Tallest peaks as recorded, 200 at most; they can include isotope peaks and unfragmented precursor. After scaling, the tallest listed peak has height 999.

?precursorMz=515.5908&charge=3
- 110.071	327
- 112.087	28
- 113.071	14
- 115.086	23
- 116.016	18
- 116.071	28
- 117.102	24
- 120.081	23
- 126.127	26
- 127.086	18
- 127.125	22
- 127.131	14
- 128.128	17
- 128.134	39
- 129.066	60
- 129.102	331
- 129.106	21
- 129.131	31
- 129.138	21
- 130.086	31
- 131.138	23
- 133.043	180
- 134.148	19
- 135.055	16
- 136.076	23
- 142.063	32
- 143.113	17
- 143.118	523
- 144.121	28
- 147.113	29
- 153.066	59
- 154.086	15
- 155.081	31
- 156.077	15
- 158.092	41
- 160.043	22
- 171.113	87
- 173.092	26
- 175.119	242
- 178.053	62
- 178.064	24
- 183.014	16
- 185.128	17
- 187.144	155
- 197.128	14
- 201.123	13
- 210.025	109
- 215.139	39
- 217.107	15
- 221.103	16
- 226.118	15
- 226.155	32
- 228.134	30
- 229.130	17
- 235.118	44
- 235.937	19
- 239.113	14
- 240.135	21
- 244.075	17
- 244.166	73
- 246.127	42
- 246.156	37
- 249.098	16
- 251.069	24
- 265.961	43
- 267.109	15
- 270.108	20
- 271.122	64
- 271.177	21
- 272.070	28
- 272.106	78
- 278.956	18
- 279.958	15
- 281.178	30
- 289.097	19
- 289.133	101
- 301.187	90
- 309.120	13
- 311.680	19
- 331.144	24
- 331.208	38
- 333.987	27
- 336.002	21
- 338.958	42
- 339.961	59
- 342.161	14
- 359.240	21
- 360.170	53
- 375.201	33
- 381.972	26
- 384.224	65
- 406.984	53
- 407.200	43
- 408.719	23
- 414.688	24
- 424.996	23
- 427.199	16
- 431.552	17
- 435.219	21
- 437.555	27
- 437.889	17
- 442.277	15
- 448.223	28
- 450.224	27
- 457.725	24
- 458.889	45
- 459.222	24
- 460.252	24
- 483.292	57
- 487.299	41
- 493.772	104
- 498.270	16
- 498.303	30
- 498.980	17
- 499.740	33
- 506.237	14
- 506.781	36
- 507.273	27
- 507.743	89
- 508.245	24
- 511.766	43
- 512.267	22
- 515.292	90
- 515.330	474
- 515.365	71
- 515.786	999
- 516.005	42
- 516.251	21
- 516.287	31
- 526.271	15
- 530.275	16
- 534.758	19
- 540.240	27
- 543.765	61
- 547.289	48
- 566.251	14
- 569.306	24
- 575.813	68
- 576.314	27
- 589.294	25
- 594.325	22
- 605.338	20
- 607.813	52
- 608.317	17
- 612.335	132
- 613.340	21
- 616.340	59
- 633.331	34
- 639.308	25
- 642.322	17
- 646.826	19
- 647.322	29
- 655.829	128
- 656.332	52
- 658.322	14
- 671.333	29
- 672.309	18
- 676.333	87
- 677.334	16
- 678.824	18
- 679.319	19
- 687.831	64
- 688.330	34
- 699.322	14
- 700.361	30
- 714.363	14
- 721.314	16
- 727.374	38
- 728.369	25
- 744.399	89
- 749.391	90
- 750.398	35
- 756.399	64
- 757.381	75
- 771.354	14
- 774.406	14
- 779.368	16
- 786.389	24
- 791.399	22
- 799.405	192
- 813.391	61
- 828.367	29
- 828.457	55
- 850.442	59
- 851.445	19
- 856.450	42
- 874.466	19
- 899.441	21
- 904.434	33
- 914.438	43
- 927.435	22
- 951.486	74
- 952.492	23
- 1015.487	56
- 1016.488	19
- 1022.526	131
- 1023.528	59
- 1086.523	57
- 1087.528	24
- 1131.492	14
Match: AVC[Carbamidomethyl]KATTHEVM[Oxidation]GPK - 99%
Modified residues: carbamidomethylation on C3 and oxidation on M11
Formula: C64H109N19O21S2
Share of listed intensity explained: 39%
Backbone bonds with an ion: 12 of 13
From protein: Clathrin coat assembly protein AP180 (Snap91, Q61548)
Residues: 25-38
Species: Mus musculus
Ions assigned:
- y1, 147.113
- y2, 244.166
- y3, 301.187
- y4, 448.223
- y5, 547.289
- y6, 676.333
- y7, 813.391
- y7++, 407.200
- y8, 914.438
- y8++, 457.725
- y9, 1015.487
- y10, 1086.523
- y10++, 543.765
- y11++, 607.813
- y12++, 687.831
- y12+++, 458.889
- b2, 171.113
- b3, 331.144
- b5, 530.275
- b8++, 435.219
- b9++, 499.740
- y1-H2O, 129.102
- y1-NH3, 130.086
- y2-H2O, 226.155
- y4-CH4SO, 384.224
- y5-CH4SO, 483.292
- y6-CH4SO, 612.335
- y6-H2O, 658.322
- y7-CH4SO, 749.391
- y7-CH4SO++, 375.201
- y8-CH4SO, 850.442
- y9-CH4SO, 951.486
- y10-CH4SO, 1022.526
- y10-CH4SO++, 511.766
- y10-H2O++, 534.758
- y11-CH4SO++, 575.813
- y12-CH4SO++, 655.829
- y12-H2O++, 678.824
- y12-NH3++, 679.319
- b7-H2O, 714.363
- a2, 143.118
- internal C[Carbamidomethyl]KA, 360.170
- Imm-H, 110.071
- Imm-C(cam), 133.043
- a2 isotope, 144.121
- y12+++ isotope, 459.222
- y10-CH4SO++ isotope, 512.267
- y11-CH4SO++ isotope, 576.314
- y11++ isotope, 608.317
- y6-CH4SO isotope, 613.340
- y12-CH4SO++ isotope, 656.332
- y6 isotope, 677.334
- y12++ isotope, 688.330
- y7-CH4SO isotope, 750.398
- y8-CH4SO isotope, 851.445
- y9-CH4SO isotope, 952.492
- y9 isotope, 1016.488
- y10-CH4SO isotope, 1023.528
- y10 isotope, 1087.528

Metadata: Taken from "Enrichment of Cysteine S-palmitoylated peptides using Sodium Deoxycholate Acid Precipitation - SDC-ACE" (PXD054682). The study covers Acyrthosiphon pisum and Mus musculus. The digestion used trypsin. Fragmentation type: HCD.